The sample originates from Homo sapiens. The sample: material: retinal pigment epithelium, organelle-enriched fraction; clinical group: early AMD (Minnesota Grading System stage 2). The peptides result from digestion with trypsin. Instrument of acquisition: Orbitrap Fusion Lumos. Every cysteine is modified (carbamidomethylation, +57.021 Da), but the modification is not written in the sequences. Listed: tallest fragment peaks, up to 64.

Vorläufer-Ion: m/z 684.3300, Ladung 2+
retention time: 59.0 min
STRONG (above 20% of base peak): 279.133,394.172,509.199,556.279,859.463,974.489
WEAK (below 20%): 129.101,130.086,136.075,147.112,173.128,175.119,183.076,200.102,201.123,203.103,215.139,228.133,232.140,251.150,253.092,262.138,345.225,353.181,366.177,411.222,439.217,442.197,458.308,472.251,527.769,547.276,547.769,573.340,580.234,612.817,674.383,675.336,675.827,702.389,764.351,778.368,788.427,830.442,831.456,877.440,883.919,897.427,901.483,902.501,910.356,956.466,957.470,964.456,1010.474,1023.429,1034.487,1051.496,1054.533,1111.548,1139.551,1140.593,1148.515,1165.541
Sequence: (+27.99)-DLHDANTDLIGR
Est. probability: 90%
Calculated mass: 1366.6477 Da | Bonds covered: 11 of 11 | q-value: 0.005 | Source protein: Monocarboxylate transporter 1 (SLC16A1, P53985) | Protein positions: 225-236 | Protein's organism: Homo sapiens | Neutral mass: 1366.645 Da
Peak annotations:
- 175.12: y1
- 232.14: y2
- 345.23: y3
- 458.31: y4
- 573.34: y5
- 674.38: y6
- 788.43: y7
- 859.46: y8
- 974.49: y9
- 1111.55: y10
- 556.28: y10^2
- 612.82: y11^2
- 394.17: b3
- 509.20: b4
- 580.23: b5
- 910.36: b8
- 1023.43: b9
- 957.47: y9-17
- 547.28: y10-18^2
- 547.77: y10-17^2
- 366.18: a3
- 251.15: internal LH
- 253.09: internal HD